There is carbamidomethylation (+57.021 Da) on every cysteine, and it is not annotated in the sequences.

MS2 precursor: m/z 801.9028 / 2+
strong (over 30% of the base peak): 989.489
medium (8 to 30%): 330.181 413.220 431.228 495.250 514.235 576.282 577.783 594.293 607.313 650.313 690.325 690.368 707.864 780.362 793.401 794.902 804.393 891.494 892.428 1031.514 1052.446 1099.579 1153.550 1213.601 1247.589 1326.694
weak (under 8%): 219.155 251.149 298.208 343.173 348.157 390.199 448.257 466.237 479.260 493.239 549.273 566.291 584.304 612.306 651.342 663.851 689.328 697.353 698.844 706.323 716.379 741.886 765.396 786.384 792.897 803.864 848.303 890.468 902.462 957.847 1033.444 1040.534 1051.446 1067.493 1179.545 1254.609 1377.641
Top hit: LLESEEERLNISGN (0.85)
Mods: none
Elemental formula: C66H111N19O27
Precursor mass error: +0.9 ppm
Intensity explained: 19%
Bond coverage: 6 of 13
Measured neutral mass: 1601.791 Da
Order not shown by the fragments: L1-E3, S4-E5, E7-L9, S12-N14
Peak assignments:
390.199	y4
902.462	y8
1031.514	y9
1247.589	y11
1099.579	b9
1213.601	b10
607.313	b10(2+)
1326.694	b11
663.851	b11(2+)
698.844	b12-NH3(2+)
792.897	precursor-H2O(2+)
793.401	precursor-NH3(2+)

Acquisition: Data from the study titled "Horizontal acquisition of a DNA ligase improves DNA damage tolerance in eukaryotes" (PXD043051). The sample was prepared from Adineta vaga. Sample conditions: material: whole animal soluble protein extract. The protein sample was treated with trypsin for digestion. MS instrument: timsTOF Pro.